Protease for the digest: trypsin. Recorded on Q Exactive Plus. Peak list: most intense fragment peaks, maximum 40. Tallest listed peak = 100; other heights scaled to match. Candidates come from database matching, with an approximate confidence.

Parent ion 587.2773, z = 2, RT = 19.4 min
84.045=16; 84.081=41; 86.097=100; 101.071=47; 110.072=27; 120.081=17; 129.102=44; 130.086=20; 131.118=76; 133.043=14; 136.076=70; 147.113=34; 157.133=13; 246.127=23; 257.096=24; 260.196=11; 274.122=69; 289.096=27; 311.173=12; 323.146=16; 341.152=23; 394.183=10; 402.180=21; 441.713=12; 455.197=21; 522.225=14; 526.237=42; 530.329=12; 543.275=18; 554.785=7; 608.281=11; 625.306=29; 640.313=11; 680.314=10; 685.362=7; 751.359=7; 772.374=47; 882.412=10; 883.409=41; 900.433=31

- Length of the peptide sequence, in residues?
  The peptide has 10 residues.

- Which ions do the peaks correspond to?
  y4+ 455.197
y5+ +A 526.237
y6+ +V 625.306
y7+ +F 772.374
y8+ +Q 900.433
b2+ +LC[+57.0215] 274.122
b3+ +Q 402.180
y3-H2O+ 323.146
y6-NH3+ 608.281
y8-NH3+ 883.409
y9-NH3++ 522.225
a2+ 246.127
int(C[+57.0215]Q) 289.096
int(ANHA) 394.183
immonium Q-NH3 84.045
immonium L/I 86.097
immonium Q 101.071
immonium H 110.072
immonium F 120.081
immonium C(cam) 133.043

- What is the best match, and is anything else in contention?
  LC[+57.0215]QFVANHAN
Confidence: 0.99

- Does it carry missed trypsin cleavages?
  No site was missed.

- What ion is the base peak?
  The m/z 86.097 peak is immonium L/I, meaning the immonium ion of leucine or isoleucine.

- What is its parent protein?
  Tetratricopeptide repeat protein 14 (NEZAVI_LOCUS100, A0A9P0GYU4), residues 65 to 74.